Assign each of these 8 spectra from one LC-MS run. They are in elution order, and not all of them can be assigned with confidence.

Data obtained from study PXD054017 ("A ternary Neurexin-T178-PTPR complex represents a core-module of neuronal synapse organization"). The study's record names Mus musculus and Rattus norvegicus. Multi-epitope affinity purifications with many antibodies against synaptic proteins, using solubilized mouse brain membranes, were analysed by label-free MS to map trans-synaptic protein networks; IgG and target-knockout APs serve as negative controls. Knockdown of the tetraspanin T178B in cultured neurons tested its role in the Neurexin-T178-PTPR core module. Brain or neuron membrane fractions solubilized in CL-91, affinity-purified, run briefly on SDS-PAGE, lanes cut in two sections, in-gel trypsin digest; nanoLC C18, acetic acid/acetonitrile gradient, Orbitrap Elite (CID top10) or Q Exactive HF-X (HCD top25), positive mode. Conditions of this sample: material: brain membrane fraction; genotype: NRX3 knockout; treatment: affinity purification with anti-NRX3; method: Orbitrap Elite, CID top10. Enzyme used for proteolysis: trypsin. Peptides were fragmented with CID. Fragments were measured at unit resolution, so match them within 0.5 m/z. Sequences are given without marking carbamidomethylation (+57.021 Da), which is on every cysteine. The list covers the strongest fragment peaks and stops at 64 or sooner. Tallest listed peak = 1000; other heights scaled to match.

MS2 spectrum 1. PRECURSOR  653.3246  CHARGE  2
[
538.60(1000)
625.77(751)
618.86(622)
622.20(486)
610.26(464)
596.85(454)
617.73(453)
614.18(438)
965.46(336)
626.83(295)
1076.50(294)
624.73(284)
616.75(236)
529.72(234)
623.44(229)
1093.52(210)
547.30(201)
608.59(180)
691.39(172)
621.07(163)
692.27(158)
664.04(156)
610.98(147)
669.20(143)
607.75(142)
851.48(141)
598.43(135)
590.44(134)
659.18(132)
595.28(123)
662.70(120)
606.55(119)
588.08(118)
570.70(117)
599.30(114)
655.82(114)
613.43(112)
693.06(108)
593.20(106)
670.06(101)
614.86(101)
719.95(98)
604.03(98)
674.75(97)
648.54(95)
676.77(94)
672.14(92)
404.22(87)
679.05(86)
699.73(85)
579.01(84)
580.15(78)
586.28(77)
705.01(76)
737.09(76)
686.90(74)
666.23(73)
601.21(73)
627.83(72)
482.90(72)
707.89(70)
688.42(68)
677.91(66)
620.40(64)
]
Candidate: IVQNCGTEKEK
Probability: 0.99
Theoretical neutral mass: 1304.6395 Da | Matched intensity: 17%
Peak identities:
404.22 → y3
691.39 → y6
851.48 → y7
965.46 → y8
1093.52 → y9
547.30 → y9^2+
596.85 → y10^2+
672.14 → b6
1076.50 → y9-NH3

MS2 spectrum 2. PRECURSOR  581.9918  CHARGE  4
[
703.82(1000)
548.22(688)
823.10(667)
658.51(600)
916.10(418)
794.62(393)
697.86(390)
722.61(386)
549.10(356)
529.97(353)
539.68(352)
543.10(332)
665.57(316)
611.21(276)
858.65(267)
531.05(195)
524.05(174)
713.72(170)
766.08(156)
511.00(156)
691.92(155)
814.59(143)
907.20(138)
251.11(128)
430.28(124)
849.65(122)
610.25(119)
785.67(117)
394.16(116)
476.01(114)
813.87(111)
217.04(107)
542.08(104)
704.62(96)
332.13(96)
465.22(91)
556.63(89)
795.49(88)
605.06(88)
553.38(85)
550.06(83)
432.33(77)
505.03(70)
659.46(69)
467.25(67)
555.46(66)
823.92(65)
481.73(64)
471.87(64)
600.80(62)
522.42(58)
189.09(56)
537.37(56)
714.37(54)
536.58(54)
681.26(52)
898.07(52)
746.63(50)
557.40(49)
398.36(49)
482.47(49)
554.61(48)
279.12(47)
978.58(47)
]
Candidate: SEDYDAGGSQDDEGSHDRGISK
Probability: 0.99
Theoretical neutral mass: 2323.9425 Da | Matched intensity: 50%
Peak identities:
600.80 → y11^2+
658.51 → y12^2+
722.61 → y13^2+
766.08 → y14^2+
511.00 → y14^3+
794.62 → y15^2+
529.97 → y15^3+
823.10 → y16^2+
858.65 → y17^2+
916.10 → y18^2+
611.21 → y18^3+
665.57 → y19^3+
703.82 → y20^3+
217.04 → b2
332.13 → b3
610.25 → b5
681.26 → b6
813.87 → y16-H2O^2+
189.09 → a2

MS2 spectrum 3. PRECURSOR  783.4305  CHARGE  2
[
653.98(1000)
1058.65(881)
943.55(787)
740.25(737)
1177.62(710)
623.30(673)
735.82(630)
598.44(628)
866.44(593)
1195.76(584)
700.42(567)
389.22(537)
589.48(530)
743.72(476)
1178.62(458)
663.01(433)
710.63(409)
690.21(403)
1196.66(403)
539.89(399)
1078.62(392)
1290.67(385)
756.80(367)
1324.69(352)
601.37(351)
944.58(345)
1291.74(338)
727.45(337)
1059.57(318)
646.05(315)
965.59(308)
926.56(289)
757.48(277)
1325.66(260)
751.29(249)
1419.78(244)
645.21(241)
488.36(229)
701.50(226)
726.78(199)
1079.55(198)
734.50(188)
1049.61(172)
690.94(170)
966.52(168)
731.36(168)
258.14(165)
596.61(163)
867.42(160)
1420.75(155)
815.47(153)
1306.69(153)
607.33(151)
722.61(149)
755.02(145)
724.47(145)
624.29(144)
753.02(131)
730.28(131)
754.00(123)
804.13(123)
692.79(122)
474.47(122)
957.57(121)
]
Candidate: LKEHDQDVLVLEK
Probability: 0.99
Theoretical neutral mass: 1564.8461 Da | Matched intensity: 66%
Peak identities:
389.22 → y3
488.36 → y4
601.37 → y5
700.42 → y6
815.47 → y7
943.55 → y8
1058.65 → y9
1195.76 → y10
598.44 → y10^2+
1324.69 → y11
663.01 → y11^2+
623.30 → b5
751.29 → b6
866.44 → b7
965.59 → b8
1078.62 → b9
539.89 → b9^2+
1177.62 → b10
1290.67 → b11
646.05 → b11^2+
1419.78 → b12
258.14 → y2-H2O
926.56 → y8-NH3
1306.69 → y11-H2O
589.48 → b10^2+ or y10-H2O^2+
624.29 → b5 isotope
701.50 → y6 isotope
867.42 → b7 isotope
944.58 → y8 isotope
966.52 → b8 isotope
1059.57 → y9 isotope
1079.55 → b9 isotope
1178.62 → b10 isotope
1196.66 → y10 isotope
1291.74 → b11 isotope
1325.66 → y11 isotope
1420.75 → b12 isotope

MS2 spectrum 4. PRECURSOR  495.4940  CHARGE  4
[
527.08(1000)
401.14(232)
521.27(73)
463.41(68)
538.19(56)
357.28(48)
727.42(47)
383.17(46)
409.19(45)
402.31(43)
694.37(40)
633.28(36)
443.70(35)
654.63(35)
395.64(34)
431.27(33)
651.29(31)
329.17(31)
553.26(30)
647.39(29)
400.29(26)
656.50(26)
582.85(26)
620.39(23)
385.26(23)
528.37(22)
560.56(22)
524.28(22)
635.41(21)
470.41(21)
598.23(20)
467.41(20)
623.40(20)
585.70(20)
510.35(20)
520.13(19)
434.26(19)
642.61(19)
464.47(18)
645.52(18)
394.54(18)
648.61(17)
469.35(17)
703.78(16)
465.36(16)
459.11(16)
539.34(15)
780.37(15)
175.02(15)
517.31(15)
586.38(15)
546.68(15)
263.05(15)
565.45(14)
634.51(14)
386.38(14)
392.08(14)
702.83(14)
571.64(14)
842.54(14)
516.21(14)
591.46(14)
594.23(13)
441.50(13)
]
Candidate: GEAGAVGAPGSAGASGPGGLPGER
Probability: 0.50
Peak identities:
635.41 → y15^2+
463.41 → b12^2+
527.08 → b14^2+
553.26 → y5-H2O
524.28 → b7-H2O

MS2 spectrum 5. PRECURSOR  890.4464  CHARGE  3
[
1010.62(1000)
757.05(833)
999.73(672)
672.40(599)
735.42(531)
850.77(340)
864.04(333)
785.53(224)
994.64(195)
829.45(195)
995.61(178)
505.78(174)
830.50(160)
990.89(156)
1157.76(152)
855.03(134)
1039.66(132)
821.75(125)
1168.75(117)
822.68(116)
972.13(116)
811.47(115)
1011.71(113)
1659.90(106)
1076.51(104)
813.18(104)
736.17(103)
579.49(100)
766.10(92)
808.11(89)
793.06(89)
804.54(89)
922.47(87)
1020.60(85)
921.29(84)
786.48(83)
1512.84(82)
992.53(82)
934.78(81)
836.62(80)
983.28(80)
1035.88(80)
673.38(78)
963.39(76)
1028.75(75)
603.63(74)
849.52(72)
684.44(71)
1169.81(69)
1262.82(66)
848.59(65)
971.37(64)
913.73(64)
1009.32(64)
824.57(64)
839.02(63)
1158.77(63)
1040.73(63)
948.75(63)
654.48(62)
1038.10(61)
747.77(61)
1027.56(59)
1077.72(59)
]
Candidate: TPTSVNQTPIETNEFPQLPEGLEK
Probability: 0.90
Theoretical neutral mass: 2668.3232 Da | Matched intensity: 55%
Peak identities:
672.40 → y6
785.53 → y7
913.73 → y8
1010.62 → y9
505.78 → y9^2+
1157.76 → y10
579.49 → y10^2+
921.29 → y16^2+
1035.88 → y18^2+
829.45 → b8
1039.66 → b10
1168.75 → b11
1512.84 → b14
757.05 → b14^2+
1659.90 → b15
999.73 → b18^2+
654.48 → y6-H2O
811.47 → b8-H2O
821.75 → b15-H2O^2+
673.38 → y6 isotope
786.48 → y7 isotope
1011.71 → y9 isotope
1040.73 → b10 isotope
1158.77 → y10 isotope
1169.81 → b11 isotope

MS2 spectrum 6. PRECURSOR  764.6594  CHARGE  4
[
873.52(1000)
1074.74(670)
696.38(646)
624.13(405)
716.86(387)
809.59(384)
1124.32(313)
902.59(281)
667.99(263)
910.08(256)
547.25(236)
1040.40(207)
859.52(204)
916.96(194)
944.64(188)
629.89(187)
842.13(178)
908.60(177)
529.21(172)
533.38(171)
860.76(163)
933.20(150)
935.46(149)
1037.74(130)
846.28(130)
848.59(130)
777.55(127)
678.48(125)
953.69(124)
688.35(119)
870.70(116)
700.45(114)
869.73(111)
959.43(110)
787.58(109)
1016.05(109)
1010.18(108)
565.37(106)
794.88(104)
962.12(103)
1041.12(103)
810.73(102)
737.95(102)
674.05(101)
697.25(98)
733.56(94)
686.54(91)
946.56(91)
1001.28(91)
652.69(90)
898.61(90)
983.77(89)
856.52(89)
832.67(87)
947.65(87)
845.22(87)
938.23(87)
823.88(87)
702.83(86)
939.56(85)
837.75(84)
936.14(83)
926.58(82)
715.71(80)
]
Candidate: LLCHGHYPEILVVDATSLEVLYSLVSK
Probability: 0.90
Theoretical neutral mass: 3054.6100 Da | Matched intensity: 32%
Peak identities:
533.38 → y5
696.38 → y6
809.59 → y7
908.60 → y8
1037.74 → y9
823.88 → b14^2+
859.52 → b15^2+
953.69 → b17^2+
1010.18 → b18^2+
1074.74 → b19^2+
1124.32 → b20^2+
716.86 → b19^3+ or b12^2+
697.25 → y6 isotope
810.73 → y7 isotope

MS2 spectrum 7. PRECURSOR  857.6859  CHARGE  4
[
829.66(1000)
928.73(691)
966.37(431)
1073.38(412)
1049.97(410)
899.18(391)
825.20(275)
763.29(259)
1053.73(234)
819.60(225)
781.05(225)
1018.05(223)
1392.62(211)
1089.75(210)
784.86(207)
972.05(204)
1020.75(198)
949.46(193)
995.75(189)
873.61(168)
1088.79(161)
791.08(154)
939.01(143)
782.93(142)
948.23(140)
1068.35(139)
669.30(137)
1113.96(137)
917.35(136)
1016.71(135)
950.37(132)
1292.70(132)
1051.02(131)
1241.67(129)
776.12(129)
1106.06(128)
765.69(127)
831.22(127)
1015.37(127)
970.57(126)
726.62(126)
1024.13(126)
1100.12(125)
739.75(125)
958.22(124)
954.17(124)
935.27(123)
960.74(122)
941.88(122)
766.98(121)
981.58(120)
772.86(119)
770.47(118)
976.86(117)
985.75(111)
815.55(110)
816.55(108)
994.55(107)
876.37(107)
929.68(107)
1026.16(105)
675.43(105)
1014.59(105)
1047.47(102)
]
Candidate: LPASYLAQEDYAAHFLLGLIDDLQHCLVNK
Probability: 0.99
Theoretical neutral mass: 3426.7282 Da | Matched intensity: 26% | Protein match: Nucleotidyltransferase MB21D2 (Mb21d2, Q8C525)
Peak identities:
770.47 → y6
1241.67 → y10
949.46 → y16^2+
1018.05 → y17^2+
1053.73 → y18^2+
1292.70 → y22^2+
928.73 → y24^3+
966.37 → y25^3+
1049.97 → y27^3+
1073.38 → y28^3+
994.55 → y8-NH3

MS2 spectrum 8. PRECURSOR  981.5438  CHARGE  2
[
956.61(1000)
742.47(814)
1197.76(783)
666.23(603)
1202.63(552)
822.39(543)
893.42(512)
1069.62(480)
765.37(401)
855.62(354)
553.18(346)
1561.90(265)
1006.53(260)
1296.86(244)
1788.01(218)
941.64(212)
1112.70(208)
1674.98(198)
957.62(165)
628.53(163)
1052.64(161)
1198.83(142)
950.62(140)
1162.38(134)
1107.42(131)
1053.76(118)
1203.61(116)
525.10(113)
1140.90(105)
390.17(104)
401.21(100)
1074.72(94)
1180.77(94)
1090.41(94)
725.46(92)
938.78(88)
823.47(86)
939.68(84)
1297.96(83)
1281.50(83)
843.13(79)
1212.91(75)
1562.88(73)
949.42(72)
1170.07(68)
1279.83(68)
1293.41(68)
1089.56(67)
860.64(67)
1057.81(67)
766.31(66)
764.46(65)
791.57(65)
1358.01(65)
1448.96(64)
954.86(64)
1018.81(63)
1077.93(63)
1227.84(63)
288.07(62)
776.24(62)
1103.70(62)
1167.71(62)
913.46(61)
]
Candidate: (-17.03)-QMFYIVGAITLNNLLLR
Probability: 0.99
Theoretical neutral mass: 1961.0808 Da | Matched intensity: 77%
Peak identities:
401.21 → y3
628.53 → y5
742.47 → y6
855.62 → y7
956.61 → y8
1069.62 → y9
1140.90 → y10
1197.76 → y11
1296.86 → y12
860.64 → y15^2+
390.17 → b3
553.18 → b4
666.23 → b5
765.37 → b6
822.39 → b7
893.42 → b8
1006.53 → b9
1561.90 → b14
1674.98 → b15
1788.01 → b16
725.46 → y6-NH3
1052.64 → y9-NH3
1180.77 → y11-NH3
1279.83 → y12-NH3
1089.56 → b10-H2O
1202.63 → b11-H2O
766.31 → b6 isotope
823.47 → b7 isotope
957.62 → y8 isotope
1053.76 → y9-NH3 isotope
1198.83 → y11 isotope
1297.96 → y12 isotope
1562.88 → b14 isotope